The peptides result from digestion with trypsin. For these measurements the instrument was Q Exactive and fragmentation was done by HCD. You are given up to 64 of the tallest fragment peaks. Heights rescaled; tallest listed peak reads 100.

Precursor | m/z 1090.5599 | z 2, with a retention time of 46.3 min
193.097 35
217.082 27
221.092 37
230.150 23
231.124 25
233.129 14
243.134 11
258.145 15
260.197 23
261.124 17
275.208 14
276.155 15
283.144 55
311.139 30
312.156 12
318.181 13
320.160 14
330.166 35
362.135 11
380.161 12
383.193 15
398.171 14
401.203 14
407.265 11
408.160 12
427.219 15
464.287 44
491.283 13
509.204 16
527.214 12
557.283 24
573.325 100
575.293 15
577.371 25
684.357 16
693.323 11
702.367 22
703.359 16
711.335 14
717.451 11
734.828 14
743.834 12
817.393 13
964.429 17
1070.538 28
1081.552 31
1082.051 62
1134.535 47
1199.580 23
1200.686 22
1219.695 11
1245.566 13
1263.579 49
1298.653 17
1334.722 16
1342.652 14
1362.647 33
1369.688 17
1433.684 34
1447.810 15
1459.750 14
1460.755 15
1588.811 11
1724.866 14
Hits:
* EPTKHQYDFDAATVIGFLK	90%
Modifications: none; Calculated mass: 2179.0950 Da; Mass error: +4.7 ppm; Protein match: Xylose isomerase (xylA2, L7VN56); Location: 238-256; Measured neutral mass: 2179.105 Da; Order taken from the database: E1-K4, H5-Q6, Y7-V14, L18-K19
Matched peaks: 260.20 = y2 | 407.27 = y3 | 464.29 = y4 | 577.37 = y5 | 1459.75 = y13 | 1724.87 = y15 | 575.29 = b5-H2O | 703.36 = b6-H2O | 743.83 = b13-H2O++ | 1081.55 = precursor-H2O++ | 1082.05 = precursor-NH3++ | 1460.76 = y13 isotope